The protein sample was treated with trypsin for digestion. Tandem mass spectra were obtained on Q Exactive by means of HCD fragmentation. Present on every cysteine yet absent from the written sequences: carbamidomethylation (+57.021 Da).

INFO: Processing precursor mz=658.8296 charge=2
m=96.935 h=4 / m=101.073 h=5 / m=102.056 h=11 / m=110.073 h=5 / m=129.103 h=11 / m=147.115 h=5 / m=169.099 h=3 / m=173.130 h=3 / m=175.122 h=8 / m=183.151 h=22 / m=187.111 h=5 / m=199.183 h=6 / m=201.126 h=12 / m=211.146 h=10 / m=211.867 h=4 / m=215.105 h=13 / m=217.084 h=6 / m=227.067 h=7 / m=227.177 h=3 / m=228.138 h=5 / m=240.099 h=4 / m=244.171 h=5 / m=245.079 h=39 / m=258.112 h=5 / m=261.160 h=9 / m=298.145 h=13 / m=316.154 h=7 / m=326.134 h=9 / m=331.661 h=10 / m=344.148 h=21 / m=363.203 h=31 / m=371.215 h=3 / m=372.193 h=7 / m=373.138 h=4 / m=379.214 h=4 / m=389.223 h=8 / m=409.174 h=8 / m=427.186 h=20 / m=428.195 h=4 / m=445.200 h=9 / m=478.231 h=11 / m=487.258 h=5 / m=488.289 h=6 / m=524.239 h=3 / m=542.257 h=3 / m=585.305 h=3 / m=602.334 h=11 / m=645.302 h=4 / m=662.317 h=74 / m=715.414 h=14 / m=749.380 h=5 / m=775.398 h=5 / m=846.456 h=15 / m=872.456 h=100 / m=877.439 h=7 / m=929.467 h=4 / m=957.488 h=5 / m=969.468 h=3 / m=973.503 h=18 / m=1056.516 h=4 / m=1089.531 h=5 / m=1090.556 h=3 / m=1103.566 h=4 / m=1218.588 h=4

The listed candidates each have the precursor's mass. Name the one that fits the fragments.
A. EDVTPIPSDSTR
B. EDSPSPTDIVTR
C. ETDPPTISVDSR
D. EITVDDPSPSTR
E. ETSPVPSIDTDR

Result: A, EDVTPIPSDSTR. Count the b and y ions that match: 12 for A, 2 for B, 1 for C, 2 for D and 1 for E.

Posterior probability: 0.99
Assigned peaks: 175.122: y1 | 363.203: y3 | 478.231: y4 | 662.317: y6 | 331.661: y6(2+) | 775.398: y7 | 872.456: y8 | 973.503: y9 | 487.258: y9(2+) | 245.079: b2 | 344.148: b3 | 445.200: b4 | 542.257: b5 | 585.305: y11-H2O(2+) | 227.067: b2-H2O | 326.134: b3-H2O | 427.186: b4-H2O | 524.239: b5-H2O | 102.056: a1 | 217.084: a2 | 316.154: a3 | 173.130: VT-CO internal | 183.151: PI-CO internal | 187.111: DV-CO internal | 201.126: VT internal | 211.146: PI internal | 215.105: DV internal